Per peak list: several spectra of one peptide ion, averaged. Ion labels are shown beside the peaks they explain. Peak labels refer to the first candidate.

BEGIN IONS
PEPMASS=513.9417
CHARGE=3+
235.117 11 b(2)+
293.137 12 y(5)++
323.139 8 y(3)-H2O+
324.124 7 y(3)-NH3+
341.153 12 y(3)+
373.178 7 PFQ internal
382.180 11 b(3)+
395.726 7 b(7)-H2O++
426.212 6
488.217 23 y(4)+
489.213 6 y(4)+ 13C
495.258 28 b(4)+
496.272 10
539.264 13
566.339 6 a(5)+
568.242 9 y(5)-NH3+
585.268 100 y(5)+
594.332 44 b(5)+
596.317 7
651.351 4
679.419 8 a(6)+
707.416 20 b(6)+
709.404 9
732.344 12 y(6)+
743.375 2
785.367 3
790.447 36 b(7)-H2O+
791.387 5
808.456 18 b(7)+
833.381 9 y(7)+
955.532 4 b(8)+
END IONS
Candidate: PHFLVLTFPFQGH - 0.99
Modified residues: none
Molecular formula: C77H106N18O16
Matched intensity: 87%
Bond coverage: 9 of 12
Order not shown by the fragments: P1-H2, Q11-H13

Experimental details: The sample derives from Zea mays. Frag. method: CID.